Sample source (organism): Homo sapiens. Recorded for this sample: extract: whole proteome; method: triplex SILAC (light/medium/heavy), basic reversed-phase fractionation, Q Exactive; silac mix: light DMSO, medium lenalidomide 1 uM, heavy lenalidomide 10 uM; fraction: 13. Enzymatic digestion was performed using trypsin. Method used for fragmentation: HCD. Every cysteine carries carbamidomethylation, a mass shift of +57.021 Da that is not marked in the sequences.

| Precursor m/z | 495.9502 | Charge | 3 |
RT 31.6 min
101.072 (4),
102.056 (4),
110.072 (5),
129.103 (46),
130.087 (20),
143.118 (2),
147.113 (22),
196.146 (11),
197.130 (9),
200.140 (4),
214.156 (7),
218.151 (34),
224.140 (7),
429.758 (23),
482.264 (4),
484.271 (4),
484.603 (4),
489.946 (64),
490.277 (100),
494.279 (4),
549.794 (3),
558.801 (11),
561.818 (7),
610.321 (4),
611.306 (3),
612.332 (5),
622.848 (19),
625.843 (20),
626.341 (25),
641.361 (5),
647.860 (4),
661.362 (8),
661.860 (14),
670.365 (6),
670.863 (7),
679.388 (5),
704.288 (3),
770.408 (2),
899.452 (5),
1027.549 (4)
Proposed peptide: QLKEELRLEEAK
Probability correct: 99%
PTMs: none; Chemical formula: C64H112N18O22; Calculated monoisotopic mass: 1484.8199 Da; Precursor mass error: +6.0 ppm; Intensity explained: 88%; Bonds covered: 7 of 11; Protein match: Transcriptional repressor p66-alpha (GATAD2A, Q86YP4); Measured neutral mass: 1484.829 Da; Order not shown by the fragments: L6-E10
Annotated peaks:
101.07 a1+
102.06 imm(E)
129.10 y1-H2O+
130.09 y1-NH3+
147.11 y1+
200.14 y2-H2O+
214.16 a2+
218.15 y2+
224.14 b2-H2O+
429.76 y7++
482.26 b4-NH3+
489.95 precursor-H2O+++
490.28 precursor-NH3+++
494.28 y8++
549.79 y9-H2O++
558.80 y9++
561.82 b9-NH3++
610.32 b5-H2O+
611.31 b5-NH3+
622.85 y10++
625.84 b10-H2O++
626.34 b10-NH3++
661.36 b11-H2O++
661.86 b11-NH3++
670.37 b11++
670.86 b11++ isotope
679.39 y11++